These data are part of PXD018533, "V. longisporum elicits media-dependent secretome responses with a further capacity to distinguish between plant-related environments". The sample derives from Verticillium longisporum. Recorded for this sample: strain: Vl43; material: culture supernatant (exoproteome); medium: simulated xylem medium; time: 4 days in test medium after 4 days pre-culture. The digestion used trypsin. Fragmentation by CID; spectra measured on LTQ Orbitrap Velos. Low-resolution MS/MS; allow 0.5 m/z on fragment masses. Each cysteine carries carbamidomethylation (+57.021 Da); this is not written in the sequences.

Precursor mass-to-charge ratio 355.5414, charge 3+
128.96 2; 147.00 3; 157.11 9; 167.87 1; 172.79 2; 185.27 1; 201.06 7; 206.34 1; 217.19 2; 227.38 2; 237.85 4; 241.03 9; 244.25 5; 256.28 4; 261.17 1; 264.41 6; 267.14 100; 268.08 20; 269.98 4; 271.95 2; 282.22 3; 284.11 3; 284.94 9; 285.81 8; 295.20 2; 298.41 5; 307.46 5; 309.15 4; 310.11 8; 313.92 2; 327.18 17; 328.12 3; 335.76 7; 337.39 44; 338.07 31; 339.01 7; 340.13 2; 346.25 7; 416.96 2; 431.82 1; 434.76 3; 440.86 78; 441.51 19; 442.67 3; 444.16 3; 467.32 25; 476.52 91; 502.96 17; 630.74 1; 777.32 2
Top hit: LALHPTDIGK, probability 65%; alternatively something unlisted, probability 35%
Precursor neutral mass: 1063.602 Da
Interpreted peaks:
147.00	y1
440.86	y8^2
476.52	y9^2
467.32	y9-H2O^2
157.11	a2
267.14	y5^2 or b5^2